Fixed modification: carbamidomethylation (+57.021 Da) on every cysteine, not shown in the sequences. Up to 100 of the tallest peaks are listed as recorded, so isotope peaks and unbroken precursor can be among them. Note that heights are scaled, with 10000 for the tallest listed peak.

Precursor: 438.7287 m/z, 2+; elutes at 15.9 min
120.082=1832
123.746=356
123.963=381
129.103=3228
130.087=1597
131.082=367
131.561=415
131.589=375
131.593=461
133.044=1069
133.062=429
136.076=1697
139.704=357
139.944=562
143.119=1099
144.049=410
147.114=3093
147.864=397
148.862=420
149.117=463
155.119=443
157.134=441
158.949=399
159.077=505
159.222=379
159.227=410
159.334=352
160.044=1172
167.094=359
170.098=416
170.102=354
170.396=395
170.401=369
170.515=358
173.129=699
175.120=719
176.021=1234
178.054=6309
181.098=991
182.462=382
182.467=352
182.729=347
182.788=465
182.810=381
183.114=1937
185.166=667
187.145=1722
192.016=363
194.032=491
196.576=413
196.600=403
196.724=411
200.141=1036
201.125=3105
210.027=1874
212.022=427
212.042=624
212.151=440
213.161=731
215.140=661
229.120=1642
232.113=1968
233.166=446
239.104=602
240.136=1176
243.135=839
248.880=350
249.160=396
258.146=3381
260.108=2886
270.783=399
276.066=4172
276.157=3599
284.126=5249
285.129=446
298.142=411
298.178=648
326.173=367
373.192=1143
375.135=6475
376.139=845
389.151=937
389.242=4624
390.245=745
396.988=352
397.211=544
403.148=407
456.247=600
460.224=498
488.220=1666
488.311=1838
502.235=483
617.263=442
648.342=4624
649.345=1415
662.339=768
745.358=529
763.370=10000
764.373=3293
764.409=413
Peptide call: IDCVIEK (prob. 0.99)
PTMs: only the fixed ones; Formula: C37H65N9O13S; Precursor mass error: +0.7 ppm; Bond coverage: 6 of 6; Taxon: Kuenenia stuttgartiensis; Precursor neutral mass: 875.443 Da; Residues whose order the peaks leave open: none
Fragment matches: y1-H2O 129.103, y1-NH3 130.087, C(cam) immonium 133.044, y1 147.114, a2 201.125, b2 229.120, y2-H2O 258.146, y2 276.157, internal CVI 373.192, internal DCV 375.135, internal DCV+i 376.139, b3 389.151, y3 389.242, y3+i 390.245, a4 460.224, b4 488.220, y4 488.311, internal CVIE 502.235, y5 648.342, y5+i 649.345, y6-H2O 745.358, y6 763.370, y6+i 764.373

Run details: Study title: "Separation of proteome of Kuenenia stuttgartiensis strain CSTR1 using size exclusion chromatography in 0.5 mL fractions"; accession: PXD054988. Origin (species): Candidatus Kuenenia stuttgartensis. Sample details: run type: fraction series; strain: CSTR1; material: cell extract; extract: size exclusion fraction F17 (0.5 mL); fraction: F17. Peptides were produced with trypsin as the protease. Note that the data were acquired on Orbitrap Fusion with HCD fragmentation.